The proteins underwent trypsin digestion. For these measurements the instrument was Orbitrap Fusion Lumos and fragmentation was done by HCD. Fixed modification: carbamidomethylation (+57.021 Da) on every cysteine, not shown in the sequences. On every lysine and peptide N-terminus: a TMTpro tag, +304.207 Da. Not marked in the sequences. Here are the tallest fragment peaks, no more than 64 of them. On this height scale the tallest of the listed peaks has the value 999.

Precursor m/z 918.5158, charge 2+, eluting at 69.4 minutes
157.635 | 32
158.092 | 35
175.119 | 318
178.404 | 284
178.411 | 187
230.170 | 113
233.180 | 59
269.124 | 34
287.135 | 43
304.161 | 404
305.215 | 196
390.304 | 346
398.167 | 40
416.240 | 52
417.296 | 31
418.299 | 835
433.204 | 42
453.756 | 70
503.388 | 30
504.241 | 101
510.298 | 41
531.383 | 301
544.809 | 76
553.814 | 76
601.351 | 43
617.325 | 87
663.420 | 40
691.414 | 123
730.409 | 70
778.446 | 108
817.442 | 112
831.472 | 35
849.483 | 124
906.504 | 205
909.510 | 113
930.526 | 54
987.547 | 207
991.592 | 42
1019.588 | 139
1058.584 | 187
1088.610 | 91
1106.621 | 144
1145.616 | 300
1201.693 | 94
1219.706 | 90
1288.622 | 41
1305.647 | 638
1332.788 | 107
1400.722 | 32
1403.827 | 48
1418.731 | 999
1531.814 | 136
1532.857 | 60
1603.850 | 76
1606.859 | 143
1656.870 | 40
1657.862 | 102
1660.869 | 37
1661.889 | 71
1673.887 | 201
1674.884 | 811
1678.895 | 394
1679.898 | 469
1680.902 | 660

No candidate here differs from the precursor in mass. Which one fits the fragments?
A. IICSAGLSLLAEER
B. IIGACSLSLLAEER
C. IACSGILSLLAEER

Answer: A

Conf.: high
Ion assignments: y1-NH3 158.092, y1 175.119, y2-NH3 287.135, y2 304.161, intact tag 305.215, a1 390.304, b1 418.299, y3 433.204, a2 503.388, y4 504.241, b2 531.383, y5 617.325, a3 663.420, b3 691.414, y6 730.409, b4 778.446, y7 817.442, b5-H2O 831.472, b5 849.483, b6 906.504, precursor-H2O²⁺ 909.510, y8 930.526, y9 987.547, a7 991.592, b7 1019.588, y10 1058.584, b8-H2O 1088.610, b8 1106.621, y11 1145.616, b9-H2O 1201.693, b9 1219.706, y12-NH3 1288.622, y12 1305.647, b10 1332.788, y13-H2O 1400.722, b11 1403.827, y13 1418.731, b12 1532.857